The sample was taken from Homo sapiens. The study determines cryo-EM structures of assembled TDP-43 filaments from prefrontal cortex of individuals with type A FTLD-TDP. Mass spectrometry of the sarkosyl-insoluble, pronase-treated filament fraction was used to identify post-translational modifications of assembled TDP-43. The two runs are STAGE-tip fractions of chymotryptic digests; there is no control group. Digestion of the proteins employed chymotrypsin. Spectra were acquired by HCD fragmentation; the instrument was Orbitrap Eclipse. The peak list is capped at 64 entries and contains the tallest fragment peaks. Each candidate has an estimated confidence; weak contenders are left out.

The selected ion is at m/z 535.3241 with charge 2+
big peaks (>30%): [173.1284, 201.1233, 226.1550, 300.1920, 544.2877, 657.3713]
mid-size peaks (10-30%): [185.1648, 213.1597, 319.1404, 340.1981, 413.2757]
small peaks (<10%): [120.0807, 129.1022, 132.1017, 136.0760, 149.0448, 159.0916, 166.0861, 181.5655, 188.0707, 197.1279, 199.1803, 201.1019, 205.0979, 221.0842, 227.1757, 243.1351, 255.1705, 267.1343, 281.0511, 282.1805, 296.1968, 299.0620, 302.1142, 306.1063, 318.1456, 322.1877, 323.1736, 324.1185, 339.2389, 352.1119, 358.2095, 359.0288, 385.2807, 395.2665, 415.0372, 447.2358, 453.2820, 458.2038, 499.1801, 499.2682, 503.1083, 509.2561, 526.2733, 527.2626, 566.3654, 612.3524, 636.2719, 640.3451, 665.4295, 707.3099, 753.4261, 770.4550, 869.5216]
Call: SLVIIPKNW
How sure: almost certain, 99%
Modified residues: none; Theoretical neutral mass: 1068.6332 Da; Precursor mass error: +0.4 ppm
Labelled peaks:
205.0979 y(1) +W
319.1404 y(2) +N
447.2358 y(3) +K
544.2877 y(4) +P
657.3713 y(5) +I
770.4550 y(6) +I
869.5216 y(7) +V
201.1233 b(2) +SL
300.1920 b(3) +V
413.2757 b(4) +I
302.1142 y(2)-NH3
526.2733 y(4)-H2O
527.2626 y(4)-NH3
640.3451 y(5)-NH3
753.4261 y(6)-NH3
282.1805 b(3)-H2O
395.2665 b(4)-H2O
173.1284 a(2)
385.2807 a(4)
185.1648 internal LV-CO
199.1803 internal II-CO
213.1597 internal LV
226.1550 internal PK
227.1757 internal II
339.2389 internal IPK
340.1981 internal PKN
453.2820 internal IPKN
159.0916 imm(W)